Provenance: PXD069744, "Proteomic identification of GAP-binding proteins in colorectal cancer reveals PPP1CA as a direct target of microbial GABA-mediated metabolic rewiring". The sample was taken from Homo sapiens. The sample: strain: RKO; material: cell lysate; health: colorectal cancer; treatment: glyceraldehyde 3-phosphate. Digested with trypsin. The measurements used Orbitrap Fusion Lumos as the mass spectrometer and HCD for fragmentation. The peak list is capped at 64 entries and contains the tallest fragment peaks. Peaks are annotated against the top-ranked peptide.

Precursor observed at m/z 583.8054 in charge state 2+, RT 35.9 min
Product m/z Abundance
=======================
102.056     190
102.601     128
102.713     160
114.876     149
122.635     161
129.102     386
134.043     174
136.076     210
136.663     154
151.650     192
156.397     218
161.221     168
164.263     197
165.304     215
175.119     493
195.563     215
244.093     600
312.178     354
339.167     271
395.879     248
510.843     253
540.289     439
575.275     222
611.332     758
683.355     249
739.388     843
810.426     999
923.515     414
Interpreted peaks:
y1 +R	175.119
y2 +H	312.178
y4 +VE	540.289
y5 +A	611.332
y6 +Q	739.388
y7 +A	810.426
y8 +L	923.515
b2 +EN	244.093
b3-H2O	339.167
a1	102.056
Possible peptides:
  ENLAQAVEHR (0.99)
PTMs: none | Elemental formula: C48H79N17O17 | Calculated monoisotopic mass: 1165.5840 Da | Protein match: Golgin subfamily B member 1 (GOLGB1, Q14789) | Location: 2061-2070 | Protein's organism: Homo sapiens | Neutral mass: 1165.596 Da | Order taken from the database: E1-N2, V7-E8